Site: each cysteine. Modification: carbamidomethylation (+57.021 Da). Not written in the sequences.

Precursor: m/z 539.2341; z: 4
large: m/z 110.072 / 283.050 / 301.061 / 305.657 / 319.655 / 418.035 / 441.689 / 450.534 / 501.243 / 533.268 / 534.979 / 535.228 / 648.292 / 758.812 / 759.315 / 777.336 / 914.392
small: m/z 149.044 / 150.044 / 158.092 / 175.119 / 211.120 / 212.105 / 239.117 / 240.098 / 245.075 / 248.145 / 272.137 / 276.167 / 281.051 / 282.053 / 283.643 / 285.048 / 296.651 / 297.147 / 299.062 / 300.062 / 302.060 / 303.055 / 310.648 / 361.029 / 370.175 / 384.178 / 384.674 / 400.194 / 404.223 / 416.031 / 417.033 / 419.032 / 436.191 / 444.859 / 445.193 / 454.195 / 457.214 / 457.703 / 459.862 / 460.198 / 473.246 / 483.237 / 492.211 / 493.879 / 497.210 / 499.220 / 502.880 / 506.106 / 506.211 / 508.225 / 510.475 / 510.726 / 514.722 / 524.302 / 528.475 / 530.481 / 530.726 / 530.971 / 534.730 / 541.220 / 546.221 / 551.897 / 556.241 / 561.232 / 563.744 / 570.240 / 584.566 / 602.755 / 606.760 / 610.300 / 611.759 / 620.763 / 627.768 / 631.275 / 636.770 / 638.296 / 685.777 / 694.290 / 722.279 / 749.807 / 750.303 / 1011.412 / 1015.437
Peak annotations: immonium H (110.07) | y1-NH3 (158.09) | y1 (175.12) | internal ED (245.08) | b2 (272.14) | y2 (276.17) | b5-H2O++ (310.65) | b5++ (319.66) | b6++ (384.18) | b3 (400.19) | y3 (404.22) | b7++ (441.69) | y7++ (457.70) | b11+++ (459.86) | b11+++ isotope (460.20) | a4 (473.25) | b4-H2O (483.24) | b8-H2O++ (497.21) | y8-H2O++ (499.22) | b4 (501.24) | b12+++ (502.88) | b8++ (506.21) | y8++ (508.23) | y16++++ (510.48) | y16++++ isotope (510.73) | y4 (533.27) | prec-H2O++++ (534.73) | prec-NH3++++ (534.98) | prec-NH3++++ isotope (535.23) | b13+++ (541.22) | y13+++ (551.90) | b9-H2O++ (561.23) | y9-NH3++ (563.74) | b9++ (570.24) | b10-H2O++ (611.76) | b10++ (620.76) | y10-H2O++ (627.77) | y5-NH3 (631.28) | y10++ (636.77) | b5 (638.30) | y5 (648.29) | y11-NH3++ (685.78) | y11++ (694.29) | y12-H2O++ (749.81) | y12-H2O++ isotope (750.30) | y12++ (758.81) | y12++ isotope (759.32) | y6 (777.34) | y7 (914.39) | b8 (1011.41) | y8 (1015.44)
Call: DRQTHEDEQTHEDEQTR
Confidence in the match: 99%
Mods: none
Molecular formula: C83H128N30O38
Share of listed intensity explained: 62%
Backbone bonds with an ion: 16 of 16
Protein match: Repetin (RPTN, A0A3Q1M4I0)
Location: 1109-1125
Order not fixed by the main ion series: none

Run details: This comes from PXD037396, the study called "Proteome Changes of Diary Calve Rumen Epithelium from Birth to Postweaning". Species: Bos taurus. The digest was prepared with trypsin. Instrument: Q Exactive HF, HCD.